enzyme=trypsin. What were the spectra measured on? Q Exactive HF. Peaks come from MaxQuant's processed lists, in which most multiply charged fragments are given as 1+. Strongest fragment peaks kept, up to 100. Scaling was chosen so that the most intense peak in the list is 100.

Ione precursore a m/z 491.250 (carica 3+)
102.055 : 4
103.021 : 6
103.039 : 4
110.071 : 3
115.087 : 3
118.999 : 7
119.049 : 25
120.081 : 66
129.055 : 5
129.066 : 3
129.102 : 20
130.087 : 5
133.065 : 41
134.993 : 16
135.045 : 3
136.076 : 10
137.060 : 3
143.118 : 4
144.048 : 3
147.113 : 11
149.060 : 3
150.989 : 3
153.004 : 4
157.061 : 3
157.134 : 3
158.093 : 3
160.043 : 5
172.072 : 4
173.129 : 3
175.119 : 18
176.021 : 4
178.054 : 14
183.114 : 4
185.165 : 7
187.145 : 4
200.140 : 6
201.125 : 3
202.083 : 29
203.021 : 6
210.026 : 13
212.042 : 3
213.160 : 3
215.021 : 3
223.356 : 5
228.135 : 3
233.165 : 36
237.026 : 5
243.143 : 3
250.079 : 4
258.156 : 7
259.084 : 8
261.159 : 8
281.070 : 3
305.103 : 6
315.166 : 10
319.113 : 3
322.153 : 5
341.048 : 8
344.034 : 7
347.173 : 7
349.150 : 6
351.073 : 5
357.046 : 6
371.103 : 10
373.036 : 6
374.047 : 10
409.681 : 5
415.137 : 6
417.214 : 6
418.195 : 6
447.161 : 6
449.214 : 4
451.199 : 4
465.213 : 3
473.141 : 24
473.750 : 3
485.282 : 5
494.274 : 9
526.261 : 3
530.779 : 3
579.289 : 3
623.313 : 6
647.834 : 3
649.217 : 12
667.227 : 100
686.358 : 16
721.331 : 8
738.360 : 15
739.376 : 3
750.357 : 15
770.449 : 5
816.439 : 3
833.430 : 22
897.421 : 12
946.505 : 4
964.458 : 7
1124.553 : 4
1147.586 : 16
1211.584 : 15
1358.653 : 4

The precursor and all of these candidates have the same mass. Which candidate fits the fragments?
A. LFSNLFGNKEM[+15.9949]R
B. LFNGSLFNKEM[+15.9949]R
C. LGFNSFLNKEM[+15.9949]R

A, peptide LFSNLFGNKEM[+15.9949]R.

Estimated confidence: 99%
Labelled peaks: immonium E at 102.055, immonium F at 120.081, y1-NH3+ at 158.093, y1+ at 175.119, a2+ at 233.165, y2-CH4SO+ at 258.156, b2+ at 261.159, int(SNL) at 315.166, y2+ at 322.153, y5++ at 347.173, int(FSN) at 349.150, y7-CH4SO++ at 417.214, y7++ at 449.214, y3+ at 451.199, y4+ at 579.289, y6-CH4SO+ at 686.358, y6+ at 750.357, y7-CH4SO+ at 833.430, y7+ at 897.421, y8-CH4SO+ at 946.505, y9+ at 1124.553, y10-CH4SO+ at 1147.586, y10+ at 1211.584, y11+ at 1358.653